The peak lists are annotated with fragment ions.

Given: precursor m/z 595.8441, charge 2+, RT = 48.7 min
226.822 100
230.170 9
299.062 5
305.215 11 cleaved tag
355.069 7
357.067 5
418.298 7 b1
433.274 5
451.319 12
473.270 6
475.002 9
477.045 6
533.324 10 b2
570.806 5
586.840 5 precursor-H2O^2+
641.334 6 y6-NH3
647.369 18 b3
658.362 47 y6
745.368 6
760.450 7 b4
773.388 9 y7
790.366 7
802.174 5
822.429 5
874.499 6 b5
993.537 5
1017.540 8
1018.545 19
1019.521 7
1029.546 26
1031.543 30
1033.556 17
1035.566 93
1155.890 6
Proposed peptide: [TMTpro]-LDNLNAAR (very high, 99%)
Modified residues: a TMTpro tag on the N-terminus | Elemental formula: C44[13C]7H88N14[15N]2O16 | Intensity explained: 24% | Stretches of unproven order: A6-R8

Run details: Proteolytic enzyme: trypsin. MS/MS acquired on Orbitrap Fusion Lumos.